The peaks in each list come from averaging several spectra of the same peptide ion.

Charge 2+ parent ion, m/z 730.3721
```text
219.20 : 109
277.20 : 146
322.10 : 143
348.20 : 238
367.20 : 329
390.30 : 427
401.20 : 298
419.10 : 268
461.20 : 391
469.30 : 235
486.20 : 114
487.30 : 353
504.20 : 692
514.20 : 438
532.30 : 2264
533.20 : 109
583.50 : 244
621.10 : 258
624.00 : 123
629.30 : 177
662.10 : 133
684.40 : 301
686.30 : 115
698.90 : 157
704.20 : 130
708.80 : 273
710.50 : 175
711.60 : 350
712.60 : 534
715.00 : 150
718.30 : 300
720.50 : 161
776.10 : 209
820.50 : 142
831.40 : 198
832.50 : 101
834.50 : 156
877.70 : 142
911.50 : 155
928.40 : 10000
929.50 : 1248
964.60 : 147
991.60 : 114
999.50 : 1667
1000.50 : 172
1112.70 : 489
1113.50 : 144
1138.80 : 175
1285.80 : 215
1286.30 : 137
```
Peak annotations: 469.30 y3, 583.50 y4, 684.40 y5, 928.40 y7, 999.50 y8, 1112.70 y9, 348.20 b3, 461.20 b4, 532.30 b5, 1285.80 b11, 514.20 b5-H2O, 504.20 a5, 533.20 b5 M+1, 929.50 y7 M+1, 1000.50 y8 M+1, 1113.50 y9 M+1
Interpretation: AFELAPFTNFFR
ID confidence: 99%
PTMs: none | Formula: C72H98N16O17 | Theoretical neutral mass: 1458.7296 Da | Protein: SWI/SNF and RSC complexes subunit ssr3 (ssr3, Q9P7S3) | Residues the ladder does not order: A1-E3, P6-F7

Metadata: Sample: Schizosaccharomyces pombe. Ions fragmented via CID. Fragments were measured at unit resolution, so match them within 0.5 m/z.